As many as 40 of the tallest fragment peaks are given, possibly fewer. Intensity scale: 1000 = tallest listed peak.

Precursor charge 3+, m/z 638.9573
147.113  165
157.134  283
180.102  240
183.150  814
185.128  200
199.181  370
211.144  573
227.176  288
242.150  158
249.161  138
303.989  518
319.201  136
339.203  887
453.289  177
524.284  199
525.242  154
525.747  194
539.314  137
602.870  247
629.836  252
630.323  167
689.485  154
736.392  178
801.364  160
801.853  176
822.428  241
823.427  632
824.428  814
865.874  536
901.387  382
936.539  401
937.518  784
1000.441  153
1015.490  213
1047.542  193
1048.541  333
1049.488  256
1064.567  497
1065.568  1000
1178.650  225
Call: LAEQAERYDEMVDSMK
Conf.: 90%
PTMs: none | Elemental formula: C79H127N21O30S2 | Calculated monoisotopic mass: 1913.8499 Da | Bonds covered: 4 of 15 | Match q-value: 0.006 | Species: Danio rerio | Measured neutral mass: 1913.850 Da
Labelled peaks:
147.113  165 [y(1)]
157.134  283 [a(2)]
180.102  240 [none]
183.150  814 [none]
185.128  200 [b(2)]
199.181  370 [none]
211.144  573 [none]
227.176  288 [none]
242.150  158 [none]
249.161  138 [none]
303.989  518 [none]
319.201  136 [none]
339.203  887 [none]
453.289  177 [none]
524.284  199 [none]
525.242  154 [none]
525.747  194 [none]
539.314  137 [none]
602.870  247 [none]
629.836  252 [none]
630.323  167 [none]
689.485  154 [none]
736.392  178 [none]
801.364  160 [y(13)²⁺]
801.853  176 [none]
822.428  241 [none]
823.427  632 [none]
824.428  814 [none]
865.874  536 [y(14)²⁺]
901.387  382 [y(15)²⁺]
936.539  401 [none]
937.518  784 [none]
1000.441  153 [none]
1015.490  213 [none]
1047.542  193 [none]
1048.541  333 [none]
1049.488  256 [none]
1064.567  497 [none]
1065.568  1000 [none]
1178.650  225 [none]

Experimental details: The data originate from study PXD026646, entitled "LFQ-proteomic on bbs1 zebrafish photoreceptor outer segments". The sample comes from Danio rerio. Experimental condition: material: photoreceptor outer segments (retina); genotype: wild type sibling; time: adult, 5 months; extract: sucrose gradient enriched outer segments. Protease for the digest: trypsin. The spectra come from Q Exactive HF, and fragmentation was by HCD.